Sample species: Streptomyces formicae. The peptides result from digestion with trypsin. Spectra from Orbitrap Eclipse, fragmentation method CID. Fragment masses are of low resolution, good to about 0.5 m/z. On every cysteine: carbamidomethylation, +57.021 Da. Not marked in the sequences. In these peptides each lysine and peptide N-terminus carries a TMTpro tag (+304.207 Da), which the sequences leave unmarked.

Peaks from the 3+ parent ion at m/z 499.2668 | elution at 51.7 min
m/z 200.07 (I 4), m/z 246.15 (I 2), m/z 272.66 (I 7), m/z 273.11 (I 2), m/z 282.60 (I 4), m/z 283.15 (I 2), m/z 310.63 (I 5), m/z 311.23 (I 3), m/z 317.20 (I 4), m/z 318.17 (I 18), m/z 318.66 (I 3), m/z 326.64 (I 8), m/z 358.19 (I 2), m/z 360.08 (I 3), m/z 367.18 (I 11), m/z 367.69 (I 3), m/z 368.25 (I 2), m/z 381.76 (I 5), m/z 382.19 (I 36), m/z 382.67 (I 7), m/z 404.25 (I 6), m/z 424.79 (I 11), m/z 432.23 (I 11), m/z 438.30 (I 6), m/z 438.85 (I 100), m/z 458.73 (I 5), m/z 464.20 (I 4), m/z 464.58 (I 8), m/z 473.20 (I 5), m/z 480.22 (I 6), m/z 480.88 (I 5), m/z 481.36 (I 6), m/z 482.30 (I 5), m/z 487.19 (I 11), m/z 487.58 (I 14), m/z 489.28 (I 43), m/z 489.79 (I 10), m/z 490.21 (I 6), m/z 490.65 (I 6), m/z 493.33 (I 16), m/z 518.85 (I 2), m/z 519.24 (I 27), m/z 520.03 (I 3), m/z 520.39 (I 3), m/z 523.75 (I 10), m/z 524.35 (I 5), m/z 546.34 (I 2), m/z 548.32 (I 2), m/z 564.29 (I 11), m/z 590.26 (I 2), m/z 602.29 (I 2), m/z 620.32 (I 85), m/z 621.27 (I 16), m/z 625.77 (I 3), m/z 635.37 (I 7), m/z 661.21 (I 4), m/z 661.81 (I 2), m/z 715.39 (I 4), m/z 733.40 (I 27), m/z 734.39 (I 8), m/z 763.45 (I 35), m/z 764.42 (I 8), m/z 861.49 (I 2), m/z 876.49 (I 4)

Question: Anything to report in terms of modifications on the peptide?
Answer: No, there is none to report.

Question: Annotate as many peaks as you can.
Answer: y2 = 246.15; y6(2+) = 310.63; y3 = 317.20; b3(2+) = 318.17; y7(2+) = 367.18; b4(2+) = 382.19; b1 = 404.25; y4 = 432.23; b5(2+) = 438.85; b6(2+) = 489.28; precursor-H2O(3+) = 493.33; y5 = 519.24; b7-H2O(2+) = 523.75; b2-H2O = 546.34; b2 = 564.29; y6 = 620.32; y6+i = 621.27; b3 = 635.37; y7-H2O = 715.39; y7 = 733.40; y7+i = 734.39; b4 = 763.45; b4+i = 764.42; y8 = 861.49; b5 = 876.49

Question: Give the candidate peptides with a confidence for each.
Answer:
  VCAQITSDAAR	0.99

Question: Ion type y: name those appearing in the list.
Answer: y2, y3, y4, y5, y6, y7 and y8.